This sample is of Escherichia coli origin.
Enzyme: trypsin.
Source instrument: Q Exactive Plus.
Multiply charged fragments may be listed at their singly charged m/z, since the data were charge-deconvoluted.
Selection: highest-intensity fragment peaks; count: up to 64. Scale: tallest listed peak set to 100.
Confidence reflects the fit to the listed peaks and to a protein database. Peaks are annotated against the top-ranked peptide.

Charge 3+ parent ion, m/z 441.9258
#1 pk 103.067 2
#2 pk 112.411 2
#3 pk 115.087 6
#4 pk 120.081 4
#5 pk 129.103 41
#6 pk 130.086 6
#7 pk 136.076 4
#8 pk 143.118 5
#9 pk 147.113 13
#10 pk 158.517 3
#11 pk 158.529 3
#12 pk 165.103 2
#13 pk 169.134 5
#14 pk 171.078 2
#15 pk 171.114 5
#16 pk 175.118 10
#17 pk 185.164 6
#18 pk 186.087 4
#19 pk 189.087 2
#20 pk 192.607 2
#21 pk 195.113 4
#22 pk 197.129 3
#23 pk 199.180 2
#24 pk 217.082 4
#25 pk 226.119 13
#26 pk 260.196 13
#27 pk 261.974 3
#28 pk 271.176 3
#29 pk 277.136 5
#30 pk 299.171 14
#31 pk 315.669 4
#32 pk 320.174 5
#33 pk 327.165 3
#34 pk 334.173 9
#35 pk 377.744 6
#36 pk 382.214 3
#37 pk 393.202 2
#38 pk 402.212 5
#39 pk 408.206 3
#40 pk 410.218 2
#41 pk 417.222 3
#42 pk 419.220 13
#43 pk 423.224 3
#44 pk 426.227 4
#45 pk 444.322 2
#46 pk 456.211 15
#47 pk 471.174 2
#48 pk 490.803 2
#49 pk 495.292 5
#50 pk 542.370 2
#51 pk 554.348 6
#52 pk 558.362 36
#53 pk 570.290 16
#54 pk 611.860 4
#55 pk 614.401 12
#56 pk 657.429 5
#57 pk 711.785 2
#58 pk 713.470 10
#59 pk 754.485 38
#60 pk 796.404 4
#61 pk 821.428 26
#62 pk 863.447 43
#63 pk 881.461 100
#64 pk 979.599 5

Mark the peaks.
129.103 is y1-H2O, 130.086 is y1-NH3, 147.113 is y1, 189.087 is a2, 217.082 is b2, 260.196 is y2, 277.136 is b5-NH3²⁺, 299.171 is int. NAL, 327.165 is b3-H2O, 334.173 is b6²⁺, 377.744 is y7²⁺, 444.322 is y4, 495.292 is int. PVNAL, 554.348 is y10²⁺, 558.362 is y5, 570.290 is b5, 611.860 is y11²⁺, 657.429 is y6, 754.485 is y7, 979.599 is y9

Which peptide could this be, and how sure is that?
1) TDKPQPVNALLK [very high]